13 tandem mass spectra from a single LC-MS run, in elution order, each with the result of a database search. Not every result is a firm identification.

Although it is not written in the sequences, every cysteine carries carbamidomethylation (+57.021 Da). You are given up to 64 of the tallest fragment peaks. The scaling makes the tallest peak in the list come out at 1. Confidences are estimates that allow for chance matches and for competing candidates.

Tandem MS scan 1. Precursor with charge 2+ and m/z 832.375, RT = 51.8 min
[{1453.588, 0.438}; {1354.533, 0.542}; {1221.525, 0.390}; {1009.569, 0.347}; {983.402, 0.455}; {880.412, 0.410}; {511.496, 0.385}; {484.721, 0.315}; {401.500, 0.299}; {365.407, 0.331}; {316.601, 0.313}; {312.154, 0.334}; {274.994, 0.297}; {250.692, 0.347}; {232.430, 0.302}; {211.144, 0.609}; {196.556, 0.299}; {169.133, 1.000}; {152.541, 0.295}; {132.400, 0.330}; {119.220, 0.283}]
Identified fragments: 211.14 = b2 | 1354.53 = y12 | 1453.59 = y13 | 880.41 = y8 | 1221.53 = y11-H2O | 312.15 = internal-PVD
Top hit: IPVDDEDGQEFTNGK, tentative
Neutral mass: 1662.735 Da

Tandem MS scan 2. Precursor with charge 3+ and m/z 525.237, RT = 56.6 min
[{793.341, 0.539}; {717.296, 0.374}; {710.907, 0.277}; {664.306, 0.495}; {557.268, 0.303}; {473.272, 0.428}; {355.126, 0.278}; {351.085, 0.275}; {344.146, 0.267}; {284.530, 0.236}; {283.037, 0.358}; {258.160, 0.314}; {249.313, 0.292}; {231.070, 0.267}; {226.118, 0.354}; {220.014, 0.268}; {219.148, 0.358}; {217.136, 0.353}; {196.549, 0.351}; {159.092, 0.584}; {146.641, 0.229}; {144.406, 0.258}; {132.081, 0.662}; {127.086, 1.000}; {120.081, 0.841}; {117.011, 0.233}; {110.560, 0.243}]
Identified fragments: 159.09 = Imm-W | 717.30 = y6 | 258.16 = a2 | 557.27 = y5
Top hit: VWLDDVECSGHEK, tentative
Neutral mass: 1572.689 Da

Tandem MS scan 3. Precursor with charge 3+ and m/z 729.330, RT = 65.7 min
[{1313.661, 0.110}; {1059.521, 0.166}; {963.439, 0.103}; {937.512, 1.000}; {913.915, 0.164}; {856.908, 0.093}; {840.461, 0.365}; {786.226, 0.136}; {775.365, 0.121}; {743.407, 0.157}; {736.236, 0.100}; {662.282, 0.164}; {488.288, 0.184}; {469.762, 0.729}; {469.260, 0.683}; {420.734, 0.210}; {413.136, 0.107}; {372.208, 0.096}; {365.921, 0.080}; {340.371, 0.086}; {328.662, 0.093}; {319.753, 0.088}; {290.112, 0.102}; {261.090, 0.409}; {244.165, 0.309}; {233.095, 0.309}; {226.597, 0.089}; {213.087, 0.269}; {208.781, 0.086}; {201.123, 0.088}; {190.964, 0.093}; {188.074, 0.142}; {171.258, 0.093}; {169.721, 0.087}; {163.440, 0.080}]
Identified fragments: 261.09 = b2 | 233.10 = a2 | 1059.52 = y8 | 662.28 = y5 | 913.92 = y15²⁺ | 775.37 = y6 | 963.44 = y16²⁺
Top hit: MEVDYSSTVDQRLPECEK, good
Molecular formula: C90H144N24O35S2
Neutral mass: 2184.968 Da
Probable second peptide in the scan: GSYPDPPPSAPFPK (2+), giving 244.17 = y2 | 488.29 = y4 | 743.41 = y7 | 840.46 = y8 | 937.51 = y9

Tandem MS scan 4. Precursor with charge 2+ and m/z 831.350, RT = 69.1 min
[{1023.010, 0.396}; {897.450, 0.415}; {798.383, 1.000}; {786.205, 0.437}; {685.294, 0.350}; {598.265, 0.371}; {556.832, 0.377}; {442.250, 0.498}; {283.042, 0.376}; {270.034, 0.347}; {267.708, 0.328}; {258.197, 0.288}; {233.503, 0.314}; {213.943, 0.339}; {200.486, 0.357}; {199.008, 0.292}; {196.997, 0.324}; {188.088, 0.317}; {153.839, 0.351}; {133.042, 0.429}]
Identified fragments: 798.38 = y6 | 133.04 = a1 | 897.45 = y7 | 598.27 = y4 | 685.29 = y5
Top hit: CEDSCLVLSYQCK, good
Molecular formula: C67H108N18O25S3
Neutral mass: 1660.685 Da

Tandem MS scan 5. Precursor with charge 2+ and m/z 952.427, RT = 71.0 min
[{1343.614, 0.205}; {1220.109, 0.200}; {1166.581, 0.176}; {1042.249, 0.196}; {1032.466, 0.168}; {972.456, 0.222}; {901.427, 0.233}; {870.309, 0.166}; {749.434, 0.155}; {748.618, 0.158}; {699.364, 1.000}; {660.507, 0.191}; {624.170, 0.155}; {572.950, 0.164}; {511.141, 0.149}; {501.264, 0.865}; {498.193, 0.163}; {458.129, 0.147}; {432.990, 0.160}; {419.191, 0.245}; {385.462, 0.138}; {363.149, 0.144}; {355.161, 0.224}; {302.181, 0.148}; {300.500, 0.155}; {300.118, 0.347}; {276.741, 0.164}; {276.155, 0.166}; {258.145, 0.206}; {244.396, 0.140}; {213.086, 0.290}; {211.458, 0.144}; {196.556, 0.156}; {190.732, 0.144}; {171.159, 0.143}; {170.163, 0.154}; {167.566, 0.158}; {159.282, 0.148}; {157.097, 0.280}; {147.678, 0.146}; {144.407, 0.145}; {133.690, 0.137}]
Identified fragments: 699.36 = y6 | 501.26 = y4 | 300.12 = b3 | 157.10 = a2 | 901.43 = y8 | 355.16 = internal-PQE | 972.46 = y9 | 258.15 = y2-H2O | 1343.61 = y12 | 276.16 = y2
Top hit: SPDFNGWQASDPTPQEK, good
Molecular formula: C83H118N22O30
Neutral mass: 1902.839 Da

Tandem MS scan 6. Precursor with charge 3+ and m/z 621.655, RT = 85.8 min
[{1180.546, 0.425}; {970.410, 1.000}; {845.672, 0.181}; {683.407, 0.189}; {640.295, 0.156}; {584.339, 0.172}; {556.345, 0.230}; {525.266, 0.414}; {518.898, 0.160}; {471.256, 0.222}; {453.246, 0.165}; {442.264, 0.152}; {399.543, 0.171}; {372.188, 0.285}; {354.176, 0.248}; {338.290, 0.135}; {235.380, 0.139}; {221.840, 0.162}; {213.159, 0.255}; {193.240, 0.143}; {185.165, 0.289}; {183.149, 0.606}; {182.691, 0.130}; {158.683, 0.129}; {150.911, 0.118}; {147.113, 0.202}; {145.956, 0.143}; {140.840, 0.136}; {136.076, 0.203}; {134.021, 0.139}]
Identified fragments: 970.41 = y10 | 1180.55 = y12 | 525.27 = y5 | 185.17 = a2 | 213.16 = b2 | 556.35 = a7 | 471.26 = b6 | 136.08 = Imm-Y | 147.11 = y1 | 683.41 = b8 | 584.34 = b7 | 453.25 = b6-H2O | 640.30 = y6
Top hit: VLSGGGLVPIGGSEDTGGYK, good
Molecular formula: C81H131N21O29
Neutral mass: 1861.943 Da

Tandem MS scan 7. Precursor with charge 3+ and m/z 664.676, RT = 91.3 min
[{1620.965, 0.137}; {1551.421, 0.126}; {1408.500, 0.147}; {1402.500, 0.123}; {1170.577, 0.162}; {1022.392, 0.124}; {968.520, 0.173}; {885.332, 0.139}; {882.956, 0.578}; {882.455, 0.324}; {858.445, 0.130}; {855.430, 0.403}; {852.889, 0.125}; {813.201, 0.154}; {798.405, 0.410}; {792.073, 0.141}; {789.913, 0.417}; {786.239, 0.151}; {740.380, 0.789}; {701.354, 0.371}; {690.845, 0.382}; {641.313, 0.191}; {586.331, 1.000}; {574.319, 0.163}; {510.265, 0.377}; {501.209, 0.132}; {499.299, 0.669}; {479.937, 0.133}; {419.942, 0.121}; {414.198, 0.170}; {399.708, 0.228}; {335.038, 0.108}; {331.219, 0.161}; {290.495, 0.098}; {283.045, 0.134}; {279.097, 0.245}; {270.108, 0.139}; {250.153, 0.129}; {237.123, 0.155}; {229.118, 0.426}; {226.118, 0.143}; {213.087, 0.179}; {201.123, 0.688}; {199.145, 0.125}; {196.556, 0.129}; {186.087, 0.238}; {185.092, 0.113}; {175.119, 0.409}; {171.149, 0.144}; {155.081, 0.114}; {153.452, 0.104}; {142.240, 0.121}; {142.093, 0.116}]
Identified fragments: 740.38 = y13²⁺ | 201.12 = a2 | 882.96 = y16²⁺ iso1 | 229.12 = b2 | 789.91 = y14²⁺ | 175.12 = y1 | 690.85 = y12²⁺ | 510.27 = y9²⁺ | 882.46 = y16²⁺ | 641.31 = y11²⁺ | 414.20 = b4 | 331.22 = y2
Top hit: DLGQVVVFDATNTTAERR, good
Molecular formula: C84H138N26O30
Neutral mass: 1991.006 Da

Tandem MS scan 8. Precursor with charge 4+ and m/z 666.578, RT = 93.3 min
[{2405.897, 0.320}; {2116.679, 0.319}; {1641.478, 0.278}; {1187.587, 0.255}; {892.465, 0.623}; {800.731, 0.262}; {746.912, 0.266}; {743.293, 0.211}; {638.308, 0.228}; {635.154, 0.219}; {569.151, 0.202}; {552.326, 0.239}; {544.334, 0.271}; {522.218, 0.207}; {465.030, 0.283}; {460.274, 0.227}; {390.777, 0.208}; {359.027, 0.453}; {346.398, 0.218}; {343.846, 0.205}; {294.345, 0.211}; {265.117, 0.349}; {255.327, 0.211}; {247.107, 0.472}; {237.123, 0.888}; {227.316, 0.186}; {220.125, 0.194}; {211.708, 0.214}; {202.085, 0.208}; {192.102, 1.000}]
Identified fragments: 237.12 = a2 | 892.47 = y15²⁺ | 247.11 = b2-H2O | 265.12 = b2 | 544.33 = y10²⁺ | 522.22 = b9²⁺
Top hit: YTADEDGKYEFEQTSATVLALRR, tentative
Neutral mass: 2662.283 Da

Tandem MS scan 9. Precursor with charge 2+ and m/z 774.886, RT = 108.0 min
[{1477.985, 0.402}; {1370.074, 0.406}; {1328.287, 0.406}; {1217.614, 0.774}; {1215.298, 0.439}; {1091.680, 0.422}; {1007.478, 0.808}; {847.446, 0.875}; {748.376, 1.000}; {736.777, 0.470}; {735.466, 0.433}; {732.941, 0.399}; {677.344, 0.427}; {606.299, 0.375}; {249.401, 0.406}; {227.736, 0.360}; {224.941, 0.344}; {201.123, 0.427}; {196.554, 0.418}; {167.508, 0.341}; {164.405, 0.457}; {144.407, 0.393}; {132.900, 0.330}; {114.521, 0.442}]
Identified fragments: 748.38 = y7 | 847.45 = y8 | 1007.48 = y9 | 1217.61 = y11 | 677.34 = y6 | 201.12 = b2 | 606.30 = y5
Top hit: LSMPLCVAATAMQR, firm
Molecular formula: C64H113N19O19S3
Neutral mass: 1547.757 Da

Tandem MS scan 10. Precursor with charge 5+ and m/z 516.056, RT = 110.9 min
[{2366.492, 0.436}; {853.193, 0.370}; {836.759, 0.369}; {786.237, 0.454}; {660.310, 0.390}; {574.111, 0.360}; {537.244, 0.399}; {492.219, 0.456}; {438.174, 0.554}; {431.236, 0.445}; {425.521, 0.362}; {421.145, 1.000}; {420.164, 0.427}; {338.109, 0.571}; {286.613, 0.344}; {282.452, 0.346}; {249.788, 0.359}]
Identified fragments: 421.15 = b4-NH3 | 438.17 = b4 | 431.24 = y3 | 420.16 = b4-H2O | 537.24 = b5 | 660.31 = y5
Top hit: QHDGVQIESPLHTVDFLNDFHK, tentative
Neutral mass: 2575.244 Da

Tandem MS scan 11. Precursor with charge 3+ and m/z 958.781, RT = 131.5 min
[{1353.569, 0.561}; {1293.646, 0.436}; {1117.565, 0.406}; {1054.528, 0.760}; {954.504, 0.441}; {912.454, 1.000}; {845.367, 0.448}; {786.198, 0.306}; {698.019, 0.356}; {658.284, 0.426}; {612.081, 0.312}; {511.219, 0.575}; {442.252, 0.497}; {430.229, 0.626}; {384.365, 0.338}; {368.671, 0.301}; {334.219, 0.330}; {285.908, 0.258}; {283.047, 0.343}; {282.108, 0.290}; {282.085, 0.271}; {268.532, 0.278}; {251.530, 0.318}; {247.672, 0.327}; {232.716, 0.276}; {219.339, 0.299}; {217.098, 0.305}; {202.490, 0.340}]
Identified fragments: 912.45 = y8 | 1054.53 = y10 | 430.23 = y4 | 511.22 = b4 | 658.28 = b5
Top hit: SPYYFPETEYEPAFVAAPFTHPGEK, tentative
Neutral mass: 2873.321 Da

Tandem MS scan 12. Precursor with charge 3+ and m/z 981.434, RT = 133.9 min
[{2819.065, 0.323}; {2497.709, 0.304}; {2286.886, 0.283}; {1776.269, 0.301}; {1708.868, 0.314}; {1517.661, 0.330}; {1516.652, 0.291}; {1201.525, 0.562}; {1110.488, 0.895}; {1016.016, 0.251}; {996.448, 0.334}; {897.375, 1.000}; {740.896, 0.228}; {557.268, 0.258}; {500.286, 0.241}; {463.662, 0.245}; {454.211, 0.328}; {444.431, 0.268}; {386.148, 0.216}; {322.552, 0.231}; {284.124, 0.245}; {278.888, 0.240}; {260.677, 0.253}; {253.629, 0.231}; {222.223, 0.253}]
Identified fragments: 897.38 = y7 | 1110.49 = y9 | 1201.53 = b10 | 996.45 = y8 | 1517.66 = y12 iso1 | 454.21 = y3 | 1516.65 = y12 | 284.12 = b3-H2O | 386.15 = internal-PQC
Top hit: VDSVTDWHFNPQCFVNVGEEQCFK, good
Molecular formula: C130H184N34O41S2
Neutral mass: 2941.280 Da

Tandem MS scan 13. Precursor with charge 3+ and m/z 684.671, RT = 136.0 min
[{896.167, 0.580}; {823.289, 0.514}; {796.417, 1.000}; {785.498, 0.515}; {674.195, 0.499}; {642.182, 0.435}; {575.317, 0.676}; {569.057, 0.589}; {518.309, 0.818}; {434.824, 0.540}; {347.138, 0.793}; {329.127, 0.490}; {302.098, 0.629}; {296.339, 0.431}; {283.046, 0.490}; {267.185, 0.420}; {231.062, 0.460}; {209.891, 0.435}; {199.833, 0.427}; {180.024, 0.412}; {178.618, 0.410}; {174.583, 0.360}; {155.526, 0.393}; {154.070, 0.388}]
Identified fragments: 796.42 = y6 | 518.31 = y4 | 347.14 = b3 | 329.13 = b3-H2O
Top hit: CSVLPLSQNQEFMPFVR, tentative
Neutral mass: 2050.991 Da

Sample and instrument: The sample derives from Sparus aurata. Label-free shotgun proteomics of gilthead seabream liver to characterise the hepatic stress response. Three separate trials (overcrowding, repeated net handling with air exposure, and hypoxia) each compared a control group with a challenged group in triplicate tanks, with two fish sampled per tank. The sample: material: liver; trial: net handling; time: 45 days. The enzyme used for digestion was trypsin. Tandem mass spectra were obtained on Q Exactive.